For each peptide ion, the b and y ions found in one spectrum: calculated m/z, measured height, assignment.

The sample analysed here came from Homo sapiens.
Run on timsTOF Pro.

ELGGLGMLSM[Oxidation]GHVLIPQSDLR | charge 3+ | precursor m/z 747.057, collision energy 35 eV
mz[357.1768]=66 "b4"
mz[490.2620]=65 "y4"
mz[527.2824]=40 "b6"
mz[589.3380]=100 "y10 2+"
mz[617.8488]=59 "y11 2+"
mz[618.3206]=50 "y5"
mz[649.8152]=30 "b13 2+"
mz[706.3572]=43 "b14 2+"
mz[715.3734]=34 "y6"
mz[791.4245]=41 "y14 2+"
mz[828.4574]=51 "y7"
mz[856.9448]=47 "y15 2+"
mz[875.4550]=40 "b17 2+"
mz[885.4555]=27 "y16 2+"
mz[941.5414]=47 "y8"
mz[970.5082]=39 "y18 2+"
mz[999.0190]=39 "y19 2+"
mz[1040.6099]=13 "y9"
mz[1234.6903]=11 "y11"

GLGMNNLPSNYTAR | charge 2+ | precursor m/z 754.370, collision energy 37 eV
mz[510.2671]=100 "y4"
mz[624.3100]=53 "y5"
mz[711.3420]=62 "y6"
mz[808.3948]=60 "y7"
mz[921.4789]=35 "y8"
mz[1035.5217]=21 "y9"
mz[1149.5647]=69 "y10"

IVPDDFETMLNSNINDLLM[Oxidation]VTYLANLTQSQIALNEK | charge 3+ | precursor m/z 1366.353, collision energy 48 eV
mz[503.2824]=90 "y4"
mz[574.3195]=72 "y5"
mz[622.8459]=96 "y11 2+"
mz[687.4036]=76 "y6"
mz[815.4622]=59 "y7"
mz[902.4942]=63 "y8"
mz[917.4251]=76 "b8"
mz[1030.5527]=89 "y9"
mz[1368.2179]=43 "y24 2+"
mz[1429.7645]=100 "y13"